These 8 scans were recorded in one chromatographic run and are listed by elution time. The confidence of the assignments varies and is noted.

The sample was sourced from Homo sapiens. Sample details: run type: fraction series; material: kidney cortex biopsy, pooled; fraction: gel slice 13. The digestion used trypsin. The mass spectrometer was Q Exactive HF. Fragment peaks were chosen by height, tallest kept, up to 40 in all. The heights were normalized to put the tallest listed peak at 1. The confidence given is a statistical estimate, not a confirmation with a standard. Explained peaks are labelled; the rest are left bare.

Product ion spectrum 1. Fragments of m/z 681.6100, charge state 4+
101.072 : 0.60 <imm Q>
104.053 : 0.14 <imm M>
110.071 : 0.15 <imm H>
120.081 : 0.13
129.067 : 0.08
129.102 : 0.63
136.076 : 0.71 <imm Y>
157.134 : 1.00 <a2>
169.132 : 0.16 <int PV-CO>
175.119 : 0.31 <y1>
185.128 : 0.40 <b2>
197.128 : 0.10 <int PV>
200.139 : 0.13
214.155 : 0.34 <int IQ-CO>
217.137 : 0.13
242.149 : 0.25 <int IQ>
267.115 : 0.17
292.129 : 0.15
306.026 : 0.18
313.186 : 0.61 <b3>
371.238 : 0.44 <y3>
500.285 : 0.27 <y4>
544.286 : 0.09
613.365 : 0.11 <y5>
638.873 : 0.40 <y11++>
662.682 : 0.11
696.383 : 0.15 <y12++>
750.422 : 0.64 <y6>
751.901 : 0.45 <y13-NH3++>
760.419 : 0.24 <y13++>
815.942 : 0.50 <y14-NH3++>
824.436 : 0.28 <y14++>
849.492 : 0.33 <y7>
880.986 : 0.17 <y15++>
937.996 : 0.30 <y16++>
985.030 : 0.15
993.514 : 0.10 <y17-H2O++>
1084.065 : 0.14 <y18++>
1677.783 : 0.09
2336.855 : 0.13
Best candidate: AIQIMYQ(deam)NLQQDGLEKVHLEPVR
Confidence: 40%
Alternatives: AIQIMYQN(deam)LQQDGLEKVHLEPVR (30%); AIQIMYQNLQQDGLEKVHLEPVR as its M+1 isotope (20%)

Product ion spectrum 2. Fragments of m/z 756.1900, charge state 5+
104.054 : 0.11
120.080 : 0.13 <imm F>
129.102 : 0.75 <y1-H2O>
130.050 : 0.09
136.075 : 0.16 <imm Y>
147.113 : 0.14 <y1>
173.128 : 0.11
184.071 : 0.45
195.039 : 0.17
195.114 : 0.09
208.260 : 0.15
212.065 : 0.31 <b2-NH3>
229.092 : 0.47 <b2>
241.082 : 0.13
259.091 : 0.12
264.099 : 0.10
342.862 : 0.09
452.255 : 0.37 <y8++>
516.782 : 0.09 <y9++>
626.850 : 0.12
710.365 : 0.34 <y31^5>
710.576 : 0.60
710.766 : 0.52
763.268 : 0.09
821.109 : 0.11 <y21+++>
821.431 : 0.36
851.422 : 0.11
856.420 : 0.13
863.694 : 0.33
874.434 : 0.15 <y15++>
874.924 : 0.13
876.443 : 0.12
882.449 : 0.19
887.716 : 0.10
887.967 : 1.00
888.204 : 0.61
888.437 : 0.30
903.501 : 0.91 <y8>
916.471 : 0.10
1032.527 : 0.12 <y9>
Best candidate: NNPPTLEGNYSKPLKEFVEAC(cam)LNKEPSFRPTAK as its M+1 isotope
Confidence: 50%
Alternatives: NNPPTLEGN(deam)YSKPLKEFVEAC(cam)LNKEPSFRPTAK (5%)

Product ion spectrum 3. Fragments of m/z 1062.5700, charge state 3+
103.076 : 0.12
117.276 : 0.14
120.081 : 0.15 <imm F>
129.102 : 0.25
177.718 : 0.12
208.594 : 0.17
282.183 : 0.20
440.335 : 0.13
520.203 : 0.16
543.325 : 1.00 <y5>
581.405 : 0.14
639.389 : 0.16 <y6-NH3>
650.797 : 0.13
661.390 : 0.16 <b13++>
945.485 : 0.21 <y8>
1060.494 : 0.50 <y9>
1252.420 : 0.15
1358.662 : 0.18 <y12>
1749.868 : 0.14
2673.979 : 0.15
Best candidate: KLSLELGGKNPAIIFEDANLDEC(cam)IPATVR as its M+2 isotope
Confidence: 60%

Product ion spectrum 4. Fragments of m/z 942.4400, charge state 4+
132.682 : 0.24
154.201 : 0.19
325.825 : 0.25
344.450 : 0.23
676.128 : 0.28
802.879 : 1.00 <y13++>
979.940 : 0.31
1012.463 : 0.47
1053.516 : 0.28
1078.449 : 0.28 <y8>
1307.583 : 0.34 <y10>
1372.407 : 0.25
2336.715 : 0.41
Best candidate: GLQVVEHAC(cam)SVTSLMMGETMPSITKDM(ox)DLYSYR as its M+1 isotope
Confidence: 55%

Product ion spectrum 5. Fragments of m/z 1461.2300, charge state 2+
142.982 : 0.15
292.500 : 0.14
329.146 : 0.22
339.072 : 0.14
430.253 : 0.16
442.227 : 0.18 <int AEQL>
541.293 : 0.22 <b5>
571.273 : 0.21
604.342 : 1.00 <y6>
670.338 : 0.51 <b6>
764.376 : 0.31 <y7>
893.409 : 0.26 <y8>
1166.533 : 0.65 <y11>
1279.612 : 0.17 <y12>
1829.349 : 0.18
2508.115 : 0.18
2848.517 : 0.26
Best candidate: VAEQLEVGM(ox)VGVNEGLISSVEC(cam)PFGGVK as its M+1 isotope
Confidence: 85%
Alternatives: VAEQLEVGM(ox)VGVN(deam)EGLISSVEC(cam)PFGGVK (5%)
Bond coverage: 7 of 27
Residues the ladder does not order: V1-L5, V7-L16, S18-V20, P23-K28

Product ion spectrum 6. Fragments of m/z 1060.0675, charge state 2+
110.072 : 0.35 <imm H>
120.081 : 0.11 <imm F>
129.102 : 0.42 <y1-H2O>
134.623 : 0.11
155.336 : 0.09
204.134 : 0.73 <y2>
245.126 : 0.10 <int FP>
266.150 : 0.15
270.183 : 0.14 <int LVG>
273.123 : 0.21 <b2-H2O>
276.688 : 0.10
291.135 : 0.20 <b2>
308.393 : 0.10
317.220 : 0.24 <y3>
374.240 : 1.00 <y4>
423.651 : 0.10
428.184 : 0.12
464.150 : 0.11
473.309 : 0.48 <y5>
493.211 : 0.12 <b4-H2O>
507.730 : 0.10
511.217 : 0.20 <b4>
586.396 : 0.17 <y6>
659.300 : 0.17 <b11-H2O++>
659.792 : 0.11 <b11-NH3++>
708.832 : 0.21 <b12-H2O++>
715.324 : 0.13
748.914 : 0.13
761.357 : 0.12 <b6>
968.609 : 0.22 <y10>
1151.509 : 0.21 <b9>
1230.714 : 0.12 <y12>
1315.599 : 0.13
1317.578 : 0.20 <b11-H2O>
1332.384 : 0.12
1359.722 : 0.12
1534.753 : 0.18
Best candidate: (ac)-TFYGLHQDFPSVVLVGLGK
Confidence: 90%
Error: +2.6 ppm
Bond coverage: 10 of 18
Residues the ladder does not order: T1-F2, Y3-G4, L5-H6, D8-F9, P10-V13, G18-K19

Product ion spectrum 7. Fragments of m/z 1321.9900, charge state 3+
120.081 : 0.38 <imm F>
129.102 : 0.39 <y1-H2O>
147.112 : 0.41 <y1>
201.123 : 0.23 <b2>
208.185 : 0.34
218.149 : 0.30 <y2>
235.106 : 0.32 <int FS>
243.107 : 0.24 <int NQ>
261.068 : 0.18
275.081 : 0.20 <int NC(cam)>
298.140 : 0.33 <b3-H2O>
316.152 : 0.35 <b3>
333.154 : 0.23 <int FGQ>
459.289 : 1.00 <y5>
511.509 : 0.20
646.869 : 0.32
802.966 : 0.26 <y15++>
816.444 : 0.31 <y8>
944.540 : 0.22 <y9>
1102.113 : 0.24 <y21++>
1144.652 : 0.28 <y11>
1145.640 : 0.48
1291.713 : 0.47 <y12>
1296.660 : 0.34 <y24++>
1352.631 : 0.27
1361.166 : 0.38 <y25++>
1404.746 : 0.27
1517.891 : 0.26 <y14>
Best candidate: LSDFGQETSYIEDNC(cam)NQN(deam)GAISLIFSLKEEVGALAK as its M+2 isotope
Confidence: 55%
Alternatives: LSDFGQETSYIEDNC(cam)N(deam)QNGAISLIFSLKEEVGALAK as its M+2 isotope (10%); LSDFGQETSYIEDN(deam)C(cam)NQNGAISLIFSLKEEVGALAK as its M+2 isotope (10%); LSDFGQETSYIEDNC(cam)NQNGAISLIFSLKEEVGALAK as its M+3 isotope (5%)

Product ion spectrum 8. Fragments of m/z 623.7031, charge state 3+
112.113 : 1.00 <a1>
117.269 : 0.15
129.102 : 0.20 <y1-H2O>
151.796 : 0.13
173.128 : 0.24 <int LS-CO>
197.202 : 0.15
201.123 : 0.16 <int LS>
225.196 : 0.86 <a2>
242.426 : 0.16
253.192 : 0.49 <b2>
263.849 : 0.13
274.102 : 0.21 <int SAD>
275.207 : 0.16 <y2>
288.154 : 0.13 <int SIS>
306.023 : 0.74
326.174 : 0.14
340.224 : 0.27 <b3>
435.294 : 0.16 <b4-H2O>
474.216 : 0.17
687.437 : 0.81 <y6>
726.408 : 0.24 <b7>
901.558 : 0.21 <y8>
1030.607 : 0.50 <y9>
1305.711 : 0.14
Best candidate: (+26)-ILSISADIETIGEILKK
Confidence: 40%